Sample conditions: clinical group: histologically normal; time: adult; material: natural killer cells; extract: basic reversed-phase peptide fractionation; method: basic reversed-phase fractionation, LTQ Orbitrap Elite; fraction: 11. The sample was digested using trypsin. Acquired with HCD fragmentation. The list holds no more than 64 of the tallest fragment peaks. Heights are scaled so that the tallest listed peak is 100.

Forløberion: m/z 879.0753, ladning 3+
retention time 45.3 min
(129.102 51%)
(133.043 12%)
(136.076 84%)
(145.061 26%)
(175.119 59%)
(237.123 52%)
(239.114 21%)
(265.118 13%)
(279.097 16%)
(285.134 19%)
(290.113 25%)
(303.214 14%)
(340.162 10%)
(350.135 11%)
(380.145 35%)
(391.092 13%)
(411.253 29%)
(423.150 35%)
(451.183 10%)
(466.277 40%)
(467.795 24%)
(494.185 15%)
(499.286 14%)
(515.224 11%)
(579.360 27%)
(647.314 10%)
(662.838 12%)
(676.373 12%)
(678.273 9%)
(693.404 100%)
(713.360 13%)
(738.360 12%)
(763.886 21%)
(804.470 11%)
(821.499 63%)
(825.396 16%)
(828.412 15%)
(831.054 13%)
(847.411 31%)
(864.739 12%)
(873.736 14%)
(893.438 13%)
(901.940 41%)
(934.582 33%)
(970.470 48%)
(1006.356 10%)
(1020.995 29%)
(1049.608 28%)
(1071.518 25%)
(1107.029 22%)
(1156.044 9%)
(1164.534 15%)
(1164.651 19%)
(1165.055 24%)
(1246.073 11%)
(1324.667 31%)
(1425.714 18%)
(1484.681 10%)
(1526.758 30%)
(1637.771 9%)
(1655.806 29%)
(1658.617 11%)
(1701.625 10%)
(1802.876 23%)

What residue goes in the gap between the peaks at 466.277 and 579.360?
The two peaks differ by 113.083; this matches leucine or isoleucine (L/I), residue mass 113.084.

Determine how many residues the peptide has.
21 amino acid residues.

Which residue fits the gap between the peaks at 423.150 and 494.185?
The gap comes to 71.035. The residue that fits is alanine (A), residue mass 71.037.

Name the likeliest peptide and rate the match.
[+43.0058]-TYDATTHFETTC[+57.0215]DDIKNIYKR
ID confidence: firm, 99%

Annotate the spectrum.
175.119,y1
303.214,y2
466.277,y3
579.360,y4
693.404,y5
821.499,y6
411.253,y6^2
934.582,y7
467.795,y7^2
1049.608,y8
1324.667,y10
662.838,y10^2
1425.714,y11
713.360,y11^2
1526.758,y12
763.886,y12^2
1655.806,y13
828.412,y13^2
1802.876,y14
901.940,y14^2
970.470,y15^2
1020.995,y16^2
1071.518,y17^2
1107.029,y18^2
738.360,y18^3
1246.073,y20^2
831.054,y20^3
145.061,b1
423.150,b3
494.185,b4
1701.625,b14
676.373,y5-NH3
804.470,y6-NH3
1156.044,y19-NH3^2
290.113,b2-H2O
678.273,b6-H2O
239.114,int. TH
279.097,int. YD
285.134,int. HF
340.162,int. TTH
350.135,int. YDA
391.092,int. C[+57.0215]DD
451.183,int. YDAT
515.224,int. THFE
133.043,imm. C(cam)
136.076,imm. Y